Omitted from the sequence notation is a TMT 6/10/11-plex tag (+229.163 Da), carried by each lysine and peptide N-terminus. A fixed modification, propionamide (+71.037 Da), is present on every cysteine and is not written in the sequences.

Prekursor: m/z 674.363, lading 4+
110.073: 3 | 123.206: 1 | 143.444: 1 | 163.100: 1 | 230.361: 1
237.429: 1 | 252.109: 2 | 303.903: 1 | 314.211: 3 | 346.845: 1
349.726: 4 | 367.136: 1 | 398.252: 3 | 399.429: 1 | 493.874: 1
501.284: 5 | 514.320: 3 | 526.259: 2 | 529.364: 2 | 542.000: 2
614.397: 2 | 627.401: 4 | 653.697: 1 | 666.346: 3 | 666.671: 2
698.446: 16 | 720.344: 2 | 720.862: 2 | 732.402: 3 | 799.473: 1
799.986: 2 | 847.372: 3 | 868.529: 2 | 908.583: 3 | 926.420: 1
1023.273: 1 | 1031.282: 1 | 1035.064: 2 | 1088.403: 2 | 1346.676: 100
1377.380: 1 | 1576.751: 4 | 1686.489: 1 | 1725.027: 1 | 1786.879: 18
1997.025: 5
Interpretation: GQVLAPLPIHGVADHLGCDPQTR
How sure: fairly high
Alternative assignments: -
Modifications: only the fixed ones
Calculated monoisotopic mass: 2693.4274 Da
Explained intensity: 32%
Organism: Mus musculus
Stretches of unproven order: G1-V3, P6-L7, P8-I9, G11-D14, H15-L16, G17-D19, P20-R23
Marked peaks: 110.07 -> H immonium, 501.28 -> y4, 514.32 -> b3, 526.26 -> y14(3+), 627.40 -> b4, 666.35 -> y18(3+), 698.45 -> b5, 720.34 -> y13(2+), 799.47 -> b14(2+), 847.37 -> y7, 908.58 -> b7, 1576.75 -> y14, 1786.88 -> y16, 1997.03 -> y18

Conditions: Sample from Mus musculus. The sample: material: brain myelin; mixed conditions: wild type and FA2H knockout at 6, 13 and 17 months. Proteins were cut into peptides with trypsin. The data come from LTQ Orbitrap Velos. Charge deconvolution was applied to those fragments whose charge was readable.